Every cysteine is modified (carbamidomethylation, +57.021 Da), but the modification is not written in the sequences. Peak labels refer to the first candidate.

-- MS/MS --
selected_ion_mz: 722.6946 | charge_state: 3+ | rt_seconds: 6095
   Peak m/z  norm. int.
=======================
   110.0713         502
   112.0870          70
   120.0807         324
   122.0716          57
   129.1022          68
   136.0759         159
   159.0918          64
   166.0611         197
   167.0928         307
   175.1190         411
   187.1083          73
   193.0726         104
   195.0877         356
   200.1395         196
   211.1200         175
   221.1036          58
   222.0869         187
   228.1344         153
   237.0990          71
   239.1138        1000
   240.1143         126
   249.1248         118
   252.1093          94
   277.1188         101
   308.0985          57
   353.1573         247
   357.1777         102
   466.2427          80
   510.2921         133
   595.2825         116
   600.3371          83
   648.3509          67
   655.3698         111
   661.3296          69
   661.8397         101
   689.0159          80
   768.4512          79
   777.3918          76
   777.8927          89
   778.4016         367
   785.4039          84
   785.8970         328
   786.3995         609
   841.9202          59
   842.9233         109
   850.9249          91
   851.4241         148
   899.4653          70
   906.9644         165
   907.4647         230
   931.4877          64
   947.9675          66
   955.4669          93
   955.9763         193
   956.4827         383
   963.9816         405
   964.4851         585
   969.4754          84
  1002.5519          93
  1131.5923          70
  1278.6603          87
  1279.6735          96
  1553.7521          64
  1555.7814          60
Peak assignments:
* 175.1190 = y1
* 510.2921 = y8++
* 648.3509 = y10++
* 786.3995 = y12++
* 850.9249 = y13++
* 907.4647 = y14++
* 964.4851 = y15++
* 689.0159 = y16+++
* 239.1138 = b2
* 353.1573 = b3
* 466.2427 = b4
* 595.2825 = b5
* 655.3698 = y5-NH3
* 768.4512 = y6-NH3
* 1002.5519 = y8-NH3
* 1131.5923 = y9-NH3
* 1278.6603 = y10-NH3
* 777.3918 = y12-H2O++
* 777.8927 = y12-NH3++
* 841.9202 = y13-H2O++
* 955.9763 = y15-NH3++
* 221.1036 = b2-H2O
* 211.1200 = a2
* 200.1395 = int. NL-CO
* 228.1344 = int. NL
* 249.1248 = int. P(ox)Y-CO
* 252.1093 = int. HN
* 277.1188 = int. P(ox)Y
* 357.1777 = int. NLE
* 110.0713 = imm(H)
* 112.0870 = imm(R-NH3)
* 120.0807 = imm(F)
* 136.0759 = imm(Y)
* 240.1143 = b2 isotope
* 851.4241 = y13++ isotope
* 956.4827 = y15-NH3++ isotope
* 1279.6735 = y10-NH3 isotope
Peptide call: THNLEP(ox)YFESFINNLRR
ID confidence: 0.40
Other contenders: none
Precursor neutral mass: 2165.062 Da

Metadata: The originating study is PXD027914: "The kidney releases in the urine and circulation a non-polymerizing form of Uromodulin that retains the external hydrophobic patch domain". Source organism: Homo sapiens. Sample conditions: material: urine; method: Orbitrap Exploris 480, FAIMS 3 compensation voltages, 180 min gradient. Protease: trypsin. Precursors were fragmented using HCD.